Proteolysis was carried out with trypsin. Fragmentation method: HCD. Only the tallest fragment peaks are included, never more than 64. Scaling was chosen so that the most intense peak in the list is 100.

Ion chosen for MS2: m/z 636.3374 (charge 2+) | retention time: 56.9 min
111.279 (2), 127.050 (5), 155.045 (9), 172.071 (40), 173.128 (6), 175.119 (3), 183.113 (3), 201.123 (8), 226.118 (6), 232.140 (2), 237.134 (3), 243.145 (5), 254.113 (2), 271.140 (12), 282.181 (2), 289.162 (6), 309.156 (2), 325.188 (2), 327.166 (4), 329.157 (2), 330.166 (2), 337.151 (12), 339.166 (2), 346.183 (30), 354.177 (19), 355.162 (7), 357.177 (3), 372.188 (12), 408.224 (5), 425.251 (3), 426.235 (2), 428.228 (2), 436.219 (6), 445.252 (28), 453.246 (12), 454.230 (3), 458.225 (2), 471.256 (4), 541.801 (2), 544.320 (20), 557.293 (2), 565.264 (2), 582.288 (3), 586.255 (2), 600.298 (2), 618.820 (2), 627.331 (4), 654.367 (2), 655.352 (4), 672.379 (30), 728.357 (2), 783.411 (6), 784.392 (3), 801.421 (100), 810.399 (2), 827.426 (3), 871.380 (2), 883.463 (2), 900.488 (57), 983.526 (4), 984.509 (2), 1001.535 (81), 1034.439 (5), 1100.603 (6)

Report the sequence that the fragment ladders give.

The 2+ precursor ion, m/z 636.3374, has neutral mass 1270.660 Da.

Here is the y series, read from the C-terminus and starting from water plus a proton (19.018):
y1 175.119: +156.101 = R
y2 232.140: +57.021 = G
y3 289.162: +57.022 = G
y4 346.183: +57.021 = G
y5 445.252: +99.069 = V
y6 544.320: +99.068 = V
y7 672.379: +128.059 = Q
y8 801.421: +129.042 = E
y9 900.488: +99.067 = V
y10 1001.535: +101.047 = T
y11 1100.603: +99.068 = V
Step from the final y ion to the whole peptide (MH+): 171.06 = maybe G + N; order not shown

Beginning at a proton (1.007), read the b ions from the N-terminus:
b2 172.071: +171.064 = maybe G + N; order not shown
b3 271.140: +99.069 = V
b4 372.188: +101.048 = T
b5 471.256: +99.068 = V
b6 600.298: +129.042 = E
b7 728.357: +128.059 = Q
b8 827.426: +99.069 = V

Sequence with mass gaps: <gap 171.064>VTVEQVVGGGR.

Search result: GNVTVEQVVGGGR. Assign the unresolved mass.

171.064 = GN (calculated 171.064)
Its calculated mass is 1270.663 Da, and the precursor gives 1270.660.

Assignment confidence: confident, 99%
Ion assignments:
155.045 b2-17
172.071 b2
173.128 int VT-28
175.119 y1
183.113 int VT-18
201.123 int VT
232.140 y2
243.145 a3
254.113 b3-17
271.140 b3
289.162 y3
329.157 y4-17
330.166 int TVE
339.166 int VEQ-18
346.183 y4
354.177 b4-18
355.162 b4-17
357.177 int VEQ
372.188 b4
428.228 y5-17
445.252 y5
453.246 b5-18
454.230 b5-17
458.225 int TVEQ
471.256 b5
541.801 y11-18(2+)
544.320 y6
582.288 b6-18
600.298 b6
627.331 parent-18(2+)
655.352 y7-17
672.379 y7
728.357 b7
783.411 y8-18
784.392 y8-17
801.421 y8
810.399 b8-17
827.426 b8
883.463 y9-17
900.488 y9
984.509 y10-17
1001.535 y10
1100.603 y11